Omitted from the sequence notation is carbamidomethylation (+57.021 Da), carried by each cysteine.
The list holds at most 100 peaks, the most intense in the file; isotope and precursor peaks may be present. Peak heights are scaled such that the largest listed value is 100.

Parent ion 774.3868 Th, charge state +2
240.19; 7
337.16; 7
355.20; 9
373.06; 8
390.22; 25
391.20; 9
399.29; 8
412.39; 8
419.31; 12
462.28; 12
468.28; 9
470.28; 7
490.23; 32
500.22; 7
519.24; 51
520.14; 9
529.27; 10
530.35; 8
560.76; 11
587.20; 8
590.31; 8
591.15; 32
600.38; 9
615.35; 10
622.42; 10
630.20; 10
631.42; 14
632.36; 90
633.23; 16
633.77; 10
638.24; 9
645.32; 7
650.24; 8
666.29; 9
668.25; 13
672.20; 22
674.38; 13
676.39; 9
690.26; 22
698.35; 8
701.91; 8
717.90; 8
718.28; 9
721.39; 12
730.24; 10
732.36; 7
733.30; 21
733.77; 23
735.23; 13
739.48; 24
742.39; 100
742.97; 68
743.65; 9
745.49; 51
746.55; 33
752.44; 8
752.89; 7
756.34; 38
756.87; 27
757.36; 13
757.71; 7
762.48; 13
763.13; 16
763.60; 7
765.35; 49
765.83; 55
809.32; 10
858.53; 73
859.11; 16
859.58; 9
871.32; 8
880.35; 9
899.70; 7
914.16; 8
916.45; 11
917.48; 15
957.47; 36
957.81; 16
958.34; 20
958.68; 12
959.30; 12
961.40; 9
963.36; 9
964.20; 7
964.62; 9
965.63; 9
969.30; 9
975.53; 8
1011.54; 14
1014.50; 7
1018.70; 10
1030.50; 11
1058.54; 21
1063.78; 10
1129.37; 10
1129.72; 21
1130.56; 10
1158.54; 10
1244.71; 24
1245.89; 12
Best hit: [Formyl]-M[Oxidation]KDGDVLLLENTR
Confidence: 90%
Other contenders: none found
Mass error: -4.6 ppm
Intensity explained: 36%
Bonds covered: 8 of 12
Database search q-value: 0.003
Protein: Phosphoglycerate kinase (AB1Y20_022475, A0AB34JJ34)
Protein positions: 193-205
Protein's organism: Prymnesium parvum
Precursor neutral mass: 1546.759 Da
Annotated peaks: 390.22 y_3+, 419.31 b_3+, 470.28 y_8-H2O++, 519.24 y_4+, 520.14 y_4+ isotope, 591.15 b_5+, 615.35 y_5-NH3+, 632.36 y_5+, 633.23 y_5+ isotope, 672.20 b_6-H2O+, 690.26 b_6+, 745.49 y_6+, 765.83 p-H2O++, 858.53 y_7+, 916.45 b_8+, 957.47 y_8+, 1011.54 b_9-H2O+, 1129.72 y_10+, 1130.56 y_10+ isotope, 1158.54 b_10+, 1244.71 y_11+, 1245.89 y_11+ isotope

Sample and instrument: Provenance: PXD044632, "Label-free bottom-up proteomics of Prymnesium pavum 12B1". The analysed material came from Prymnesium parvum. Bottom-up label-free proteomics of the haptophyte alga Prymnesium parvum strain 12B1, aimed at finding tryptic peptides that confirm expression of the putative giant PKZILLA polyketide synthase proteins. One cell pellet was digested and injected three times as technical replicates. Sample details: strain: 12B1; material: lyophilized cell pellet; extract: tryptic peptides (urea/SDS lysate). The protein sample was treated with trypsin for digestion. Instrument = Orbitrap Fusion; fragmentation = CID. Fragment tolerance: 0.5 m/z.